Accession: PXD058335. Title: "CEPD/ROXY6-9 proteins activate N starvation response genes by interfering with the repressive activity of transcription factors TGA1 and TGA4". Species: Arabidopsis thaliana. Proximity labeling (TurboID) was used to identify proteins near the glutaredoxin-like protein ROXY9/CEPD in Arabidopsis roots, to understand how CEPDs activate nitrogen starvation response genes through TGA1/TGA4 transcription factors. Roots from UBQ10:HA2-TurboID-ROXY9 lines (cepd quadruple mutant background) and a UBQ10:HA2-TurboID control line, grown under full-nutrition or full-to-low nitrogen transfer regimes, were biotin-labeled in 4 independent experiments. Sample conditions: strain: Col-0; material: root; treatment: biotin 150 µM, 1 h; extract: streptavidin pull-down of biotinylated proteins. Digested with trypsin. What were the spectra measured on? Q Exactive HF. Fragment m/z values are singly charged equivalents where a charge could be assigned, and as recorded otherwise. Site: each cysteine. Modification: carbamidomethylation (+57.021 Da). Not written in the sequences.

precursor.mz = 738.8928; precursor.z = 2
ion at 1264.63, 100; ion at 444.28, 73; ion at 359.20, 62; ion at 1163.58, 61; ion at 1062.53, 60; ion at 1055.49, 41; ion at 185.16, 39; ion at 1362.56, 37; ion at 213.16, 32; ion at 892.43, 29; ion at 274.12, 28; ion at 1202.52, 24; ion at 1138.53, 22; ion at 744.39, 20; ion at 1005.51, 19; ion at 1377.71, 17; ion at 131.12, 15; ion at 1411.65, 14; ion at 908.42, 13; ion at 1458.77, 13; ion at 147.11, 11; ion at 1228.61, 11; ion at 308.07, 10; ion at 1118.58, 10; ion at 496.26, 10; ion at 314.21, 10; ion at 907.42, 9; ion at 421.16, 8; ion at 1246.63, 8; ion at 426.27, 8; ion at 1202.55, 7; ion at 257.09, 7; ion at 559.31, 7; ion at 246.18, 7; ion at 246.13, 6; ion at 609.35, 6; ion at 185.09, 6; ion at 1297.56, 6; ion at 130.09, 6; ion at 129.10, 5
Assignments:
185.09  int. PS
185.16  a2
213.16  b2
314.21  b3
359.20  y3
496.26  y4
609.35  y5
892.43  y8
1005.51  y9
1062.53  y10
1118.58  b11
1163.58  y11
1246.63  y12-H2O
1264.63  y12
1377.71  y13
Candidate peptides:
1. VLTTGIN(-nh3)GELHPSR (likely, 70%)
Precursor neutral mass: 1475.771 Da